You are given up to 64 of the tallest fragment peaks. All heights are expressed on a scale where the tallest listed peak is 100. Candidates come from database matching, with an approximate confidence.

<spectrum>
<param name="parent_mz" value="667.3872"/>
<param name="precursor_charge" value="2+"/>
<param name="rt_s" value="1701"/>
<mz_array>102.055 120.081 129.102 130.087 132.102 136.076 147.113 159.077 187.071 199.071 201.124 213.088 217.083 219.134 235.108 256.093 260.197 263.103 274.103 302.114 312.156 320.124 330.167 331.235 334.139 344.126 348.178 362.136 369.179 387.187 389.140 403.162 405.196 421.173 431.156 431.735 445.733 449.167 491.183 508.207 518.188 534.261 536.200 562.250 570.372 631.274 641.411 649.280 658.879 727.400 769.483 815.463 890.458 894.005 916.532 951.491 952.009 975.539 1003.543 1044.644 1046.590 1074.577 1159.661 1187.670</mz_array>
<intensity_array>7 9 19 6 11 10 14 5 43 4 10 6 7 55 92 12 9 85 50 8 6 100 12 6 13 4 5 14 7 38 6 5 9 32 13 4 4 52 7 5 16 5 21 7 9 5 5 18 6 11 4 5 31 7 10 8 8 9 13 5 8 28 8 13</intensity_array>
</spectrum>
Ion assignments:
147.113  y1 +K
260.197  y2 +L
331.235  y3 +A
951.491  y9
727.400  b7
890.458  b8 +Y
445.733  b8++
1003.543  b9 +I
1074.577  b10 +A
1187.670  b11 +L
129.102  y1-H2O
130.087  y1-NH3
1046.590  y10-H2O
1159.661  y11-H2O
658.879  precursor-NH3++
136.076  imm(Y)
Peptide matches:
* RILPGSCYIALK	0.99
Modified residues: none
Elemental formula: C61H104N16O15S
Calculated monoisotopic mass: 1332.7588 Da
Error: +0.8 ppm
Backbone bonds with an ion: 6 of 11
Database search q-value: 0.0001
Organism: Akkermansia muciniphila
Observed mass: 1332.760 Da

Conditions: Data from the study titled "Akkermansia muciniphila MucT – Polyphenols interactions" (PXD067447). The analysed material came from Akkermansia muciniphila ATCC BAA-835. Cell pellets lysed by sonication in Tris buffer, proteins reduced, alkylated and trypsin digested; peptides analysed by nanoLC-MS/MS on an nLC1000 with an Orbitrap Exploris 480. Experimental condition: strain: MucT (ATCC BAA-835); material: cells; medium: basal medium; treatment: vehicle control; time: 21 h. Proteins were subjected to digestion with trypsin. Measured on Orbitrap Exploris 480 (HCD).